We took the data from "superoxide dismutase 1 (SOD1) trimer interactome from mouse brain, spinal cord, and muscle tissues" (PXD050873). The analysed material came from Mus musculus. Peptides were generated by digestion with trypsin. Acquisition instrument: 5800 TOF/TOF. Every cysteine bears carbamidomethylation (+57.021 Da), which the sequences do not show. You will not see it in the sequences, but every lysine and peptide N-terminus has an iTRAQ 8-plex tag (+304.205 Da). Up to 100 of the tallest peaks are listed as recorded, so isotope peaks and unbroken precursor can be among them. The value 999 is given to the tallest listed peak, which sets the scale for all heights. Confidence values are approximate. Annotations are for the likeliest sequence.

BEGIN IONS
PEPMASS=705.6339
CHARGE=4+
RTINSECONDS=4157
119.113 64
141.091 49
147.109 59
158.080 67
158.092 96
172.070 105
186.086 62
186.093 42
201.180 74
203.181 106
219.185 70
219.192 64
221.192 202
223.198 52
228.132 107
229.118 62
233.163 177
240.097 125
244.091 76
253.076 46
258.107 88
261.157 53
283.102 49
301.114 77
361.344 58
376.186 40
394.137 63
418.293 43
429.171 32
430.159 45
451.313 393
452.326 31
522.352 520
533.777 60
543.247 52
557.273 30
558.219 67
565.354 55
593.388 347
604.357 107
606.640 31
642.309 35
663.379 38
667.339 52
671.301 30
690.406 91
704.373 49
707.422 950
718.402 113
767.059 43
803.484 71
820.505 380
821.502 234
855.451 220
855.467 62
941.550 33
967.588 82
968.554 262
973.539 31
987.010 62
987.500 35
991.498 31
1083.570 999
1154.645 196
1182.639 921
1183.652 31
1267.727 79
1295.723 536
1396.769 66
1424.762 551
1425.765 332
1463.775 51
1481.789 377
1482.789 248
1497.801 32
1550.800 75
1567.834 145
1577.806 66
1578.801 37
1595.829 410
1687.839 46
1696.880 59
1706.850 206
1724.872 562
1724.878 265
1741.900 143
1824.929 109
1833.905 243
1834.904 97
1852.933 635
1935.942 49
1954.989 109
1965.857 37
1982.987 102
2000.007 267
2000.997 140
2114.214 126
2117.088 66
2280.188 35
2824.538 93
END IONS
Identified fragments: y1 451.313, y2 522.352, y3 593.388, y4 707.422, y5 820.505, y6 967.588, b1 418.293, b3 604.357, b5 855.467, b6 968.554, b7 1083.570, b8 1182.639, b9 1295.723, b10 1424.762, b11 1481.789, b12 1595.829, b13 1724.878, b14 1852.933, b15 2000.007, y4-17 690.406, y5-17 803.484, b7-17^2+ 533.777, b11-18 1463.775, b12-18 1577.806, b13-18 1706.850, b15-17 1982.987, b15-18^2+ 991.498, b18-18 2280.188, a8 1154.645, a9 1267.727, a10 1396.769, a12 1567.834, a13 1696.880, a14 1824.929, int(NA-28) 158.092, int(GN) 172.070, int(NA) 186.086, int(NI) 228.132, int(ID) 229.118, int(FI-28) 233.163, int(EQ-18) 240.097, int(NE) 244.091, int(EQ) 258.107, int(FI) 261.157, int(EGN-18) 283.102, int(EGN) 301.114, int(GNEQ) 429.171, int(EGNE) 430.159, reporter 119.113, y5 iso1 821.502, b8 iso1 1183.652, b10 iso1 1425.765, b11 iso1 1482.789, b12-18 iso1 1578.801, b15 iso1 2000.997
Possible identities:
1. LGEHNIDVLEGNEQFINAAK [high]
Molecular formula: C110[13C]14H199N33[15N]2O39
Precursor mass error: -0.3 ppm
Bonds covered: 17 of 19
Species: Sus scrofa
Observed mass: 2818.506 Da
Order not fixed by the main ion series: G2-E3, H4-N5